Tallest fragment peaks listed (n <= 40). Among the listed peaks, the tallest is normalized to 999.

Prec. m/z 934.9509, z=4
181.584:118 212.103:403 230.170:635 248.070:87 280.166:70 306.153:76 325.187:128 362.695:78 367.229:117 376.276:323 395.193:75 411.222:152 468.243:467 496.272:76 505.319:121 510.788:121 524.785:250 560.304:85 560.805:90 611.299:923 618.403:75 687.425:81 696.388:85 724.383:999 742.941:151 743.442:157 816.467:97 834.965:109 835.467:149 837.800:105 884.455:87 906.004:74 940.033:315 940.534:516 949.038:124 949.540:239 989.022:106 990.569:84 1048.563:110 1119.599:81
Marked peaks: y1 at 376.276 | y2 at 505.319 | y3 at 618.403 | b1 at 367.229 | b2 at 496.272 | b3 at 611.299 | b3^2 at 306.153 | b4 at 724.383 | b4^2 at 362.695 | b5^2 at 411.222 | b6^2 at 468.243 | b7 at 1048.563 | b7^2 at 524.785 | b8 at 1119.599 | b8^2 at 560.304 | y4-H3PO4 at 687.425 | y5-H3PO4 at 816.467 | a4 at 696.388 | internal-PN at 212.103 | internal-IPN at 325.187 | cleaved tag at 230.170 | b8^2 iso1 at 560.805
Match: (+229.16)-HEDIPNIAS(+79.97)C(+57.02)VVPLS(+79.97)DESLK(+229.16)ES(+79.97)LEK(+229.16)
Probability correct: 35%
Other possibilities: (+229.16)-HEDIPNIAS(+79.97)C(+57.02)VVPLSDES(+79.97)LK(+229.16)ES(+79.97)LEK(+229.16) (prob. 30%); (+229.16)-HEDIPNIASC(+57.02)VVPLS(+79.97)DES(+79.97)LK(+229.16)ES(+79.97)LEK(+229.16) (prob. 20%); (+229.16)-HEDIPNIAS(+79.97)C(+57.02)VVPLS(+79.97)DES(+79.97)LK(+229.16)ESLEK(+229.16) (prob. 10%)
These differ only in where the modification sits.

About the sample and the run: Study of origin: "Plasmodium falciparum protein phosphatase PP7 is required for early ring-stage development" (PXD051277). Sample from Plasmodium falciparum 3D7. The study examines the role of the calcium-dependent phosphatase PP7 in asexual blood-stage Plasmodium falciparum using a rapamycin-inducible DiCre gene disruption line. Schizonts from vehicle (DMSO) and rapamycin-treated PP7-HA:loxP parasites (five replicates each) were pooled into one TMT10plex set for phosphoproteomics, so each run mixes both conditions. Conditions of this sample: strain: 3D7 DiCre PP7-HA:loxP; material: schizonts (saponin-lysed parasite pellet); medium: RPMI 1640 with Albumax II in human erythrocytes; extract: SMOAC phosphopeptide enrichment, basic reversed-phase fractionation; tmt channels: vehicle (DMSO) vs rapamycin-induced PP7 disruption, 5 each; fraction: fraction 4. Proteolytic enzyme: trypsin. Fragmentation: HCD; instrument: Orbitrap Eclipse.